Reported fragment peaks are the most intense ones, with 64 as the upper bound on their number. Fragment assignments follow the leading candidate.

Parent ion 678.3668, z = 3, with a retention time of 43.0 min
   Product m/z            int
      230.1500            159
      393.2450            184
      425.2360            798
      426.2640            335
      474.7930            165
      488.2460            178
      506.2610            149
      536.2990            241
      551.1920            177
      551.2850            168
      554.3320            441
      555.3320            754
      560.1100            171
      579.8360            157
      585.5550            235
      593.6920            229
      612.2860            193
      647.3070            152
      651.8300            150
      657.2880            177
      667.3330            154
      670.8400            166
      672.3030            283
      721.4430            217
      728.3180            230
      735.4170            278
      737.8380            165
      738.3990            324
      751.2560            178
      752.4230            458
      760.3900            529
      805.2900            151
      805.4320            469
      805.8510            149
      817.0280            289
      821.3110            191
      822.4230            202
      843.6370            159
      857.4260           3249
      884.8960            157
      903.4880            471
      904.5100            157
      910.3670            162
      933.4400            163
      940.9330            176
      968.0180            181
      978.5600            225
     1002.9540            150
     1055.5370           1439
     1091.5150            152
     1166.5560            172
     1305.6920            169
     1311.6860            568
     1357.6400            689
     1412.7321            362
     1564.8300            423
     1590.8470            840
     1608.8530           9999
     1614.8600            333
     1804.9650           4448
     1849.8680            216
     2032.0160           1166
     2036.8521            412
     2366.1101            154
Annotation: 760.3900 is y8; 857.4260 is y9 +P; 1055.5370 is y11 +PT; 1311.6860 is y13 +KQ; 1412.7321 is y14 +T; 1608.8530 is y16 +PV; 1804.9650 is y18 +PV; 425.2360 is b4; 978.5600 is b9; 1166.5560 is y12-NH3; 1590.8470 is y16-H2O; 579.8360 is b11-H2O++; 230.1500 is TK internal; 393.2450 is PVPV internal
Match: VEPVPVTKQPTPPSEAAASK (90%)
PTMs: none
Chemical formula: C90H149N23O30
Monoisotopic mass: 2032.0841 Da
Precursor error: -2.7 ppm
Explained intensity: 63%
Species: Homo sapiens
Measured neutral mass: 2032.079 Da
Order not fixed by the main ion series: V1-E2, P3-V4, P5-V6, K8-Q9, P10-T11, P13-K20

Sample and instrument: The biological source of the sample is Homo sapiens. Sample details: material: esophageal biopsy. The protease here was trypsin. Spectra were acquired on timsTOF Pro 2.